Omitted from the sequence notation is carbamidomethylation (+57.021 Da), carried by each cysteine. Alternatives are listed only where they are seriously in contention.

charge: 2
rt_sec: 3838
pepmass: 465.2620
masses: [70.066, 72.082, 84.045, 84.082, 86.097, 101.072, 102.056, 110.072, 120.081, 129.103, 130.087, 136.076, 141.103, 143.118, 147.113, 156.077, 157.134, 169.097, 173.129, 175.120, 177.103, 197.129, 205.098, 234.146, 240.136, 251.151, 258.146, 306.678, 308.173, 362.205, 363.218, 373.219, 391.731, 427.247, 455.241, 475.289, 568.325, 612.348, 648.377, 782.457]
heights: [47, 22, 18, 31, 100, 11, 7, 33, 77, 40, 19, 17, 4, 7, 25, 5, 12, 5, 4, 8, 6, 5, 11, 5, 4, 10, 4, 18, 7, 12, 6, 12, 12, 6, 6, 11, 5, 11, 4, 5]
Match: FGLHLSQK
Estimated probability: 99%
Runners-up: nothing close
Calculated monoisotopic mass: 928.5131 Da | Intensity explained: 74% | Source protein: Bifunctional purine biosynthesis protein ATIC (ATIC, P31939) | Location: 382-389 | Cleavage: one end was not made by the enzyme | Stretches of unproven order: S6-Q7
Fragment ions:
imm L/I 86.097
imm F 120.081
y1-H2O 129.103
imm H 110.072
imm K-NH3 84.082
y1 147.113
y1-NH3 130.087
imm Q-NH3 84.045
y5²⁺ 306.678
y3 362.205
y7²⁺ 391.731
y5 612.348
b2 205.098
y4 475.289
imm Q 101.072
internal LH 251.151
internal GLH 308.173
y6²⁺ 363.218
a4 427.247
b4 455.241
a2 177.103
y7 782.457
b5 568.325
y2-NH3 258.146

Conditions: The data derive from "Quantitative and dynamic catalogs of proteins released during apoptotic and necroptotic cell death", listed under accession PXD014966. Sample source (organism): Homo sapiens. Protease used: trypsin. Peptide fragmentation: HCD.